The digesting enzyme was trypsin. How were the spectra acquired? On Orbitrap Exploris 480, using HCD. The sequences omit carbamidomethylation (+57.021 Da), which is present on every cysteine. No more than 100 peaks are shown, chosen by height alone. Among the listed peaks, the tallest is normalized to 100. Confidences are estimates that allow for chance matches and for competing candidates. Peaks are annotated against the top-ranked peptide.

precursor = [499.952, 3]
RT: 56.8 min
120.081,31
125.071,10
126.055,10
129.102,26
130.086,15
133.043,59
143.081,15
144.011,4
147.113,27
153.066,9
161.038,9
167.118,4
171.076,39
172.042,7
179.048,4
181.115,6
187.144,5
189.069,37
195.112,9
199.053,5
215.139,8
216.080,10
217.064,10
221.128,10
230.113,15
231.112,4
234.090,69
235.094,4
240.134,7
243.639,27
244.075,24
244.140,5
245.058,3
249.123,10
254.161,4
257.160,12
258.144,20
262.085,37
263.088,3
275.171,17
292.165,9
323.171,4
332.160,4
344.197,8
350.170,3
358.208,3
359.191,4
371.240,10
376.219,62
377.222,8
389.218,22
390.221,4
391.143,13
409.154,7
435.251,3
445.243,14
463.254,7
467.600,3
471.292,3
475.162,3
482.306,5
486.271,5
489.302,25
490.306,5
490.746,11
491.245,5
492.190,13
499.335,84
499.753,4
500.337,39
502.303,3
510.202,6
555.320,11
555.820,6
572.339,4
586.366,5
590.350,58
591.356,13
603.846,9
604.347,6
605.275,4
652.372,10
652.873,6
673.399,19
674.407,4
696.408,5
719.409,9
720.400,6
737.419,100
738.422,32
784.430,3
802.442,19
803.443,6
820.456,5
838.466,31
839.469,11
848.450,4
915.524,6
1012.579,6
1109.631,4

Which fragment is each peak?
147.113 -> y1, 129.102 -> y1-H2O, 389.218 -> b4, 673.399 -> y6, 802.442 -> y7, 130.086 -> y1-NH3, 555.320 -> y10++, 652.372 -> y12++, 195.112 -> b2, 603.846 -> y11++, 292.165 -> b3, 803.443 -> y7 isotope, 915.524 -> y8, 652.873 -> y12++ isotope, 1012.579 -> y9, 604.347 -> y11++ isotope, 555.820 -> y10++ isotope, 696.408 -> b7, 486.271 -> b5, 586.366 -> y5, 482.306 -> y4-NH3, 674.407 -> y6 isotope, 167.118 -> a2, 1109.631 -> y10, 390.221 -> b4 isotope, 467.600 -> y13+++, 435.251 -> y12+++, 784.430 -> y7-H2O

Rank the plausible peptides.
PPPPPPLESSPRVK
Chance of being right: 99%